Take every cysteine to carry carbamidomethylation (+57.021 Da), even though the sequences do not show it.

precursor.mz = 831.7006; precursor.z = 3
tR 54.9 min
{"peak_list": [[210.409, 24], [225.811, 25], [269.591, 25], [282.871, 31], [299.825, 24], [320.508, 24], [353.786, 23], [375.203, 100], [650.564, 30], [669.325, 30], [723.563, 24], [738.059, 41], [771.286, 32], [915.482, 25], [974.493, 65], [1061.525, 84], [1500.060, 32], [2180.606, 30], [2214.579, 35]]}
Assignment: VHCNMETGETCISPSQSSIPMK
ID confidence: 60%
Assigned peaks:
mz,ion
375.203,y3
771.286,b6
974.493,y9
1061.525,y10

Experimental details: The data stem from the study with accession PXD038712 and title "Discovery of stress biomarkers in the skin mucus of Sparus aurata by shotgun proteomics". Organism of origin: Sparus aurata. The sample: material: skin mucus; treatment: hypoxia. Peptides were produced with trypsin as the protease. For these measurements the instrument was Q Exactive.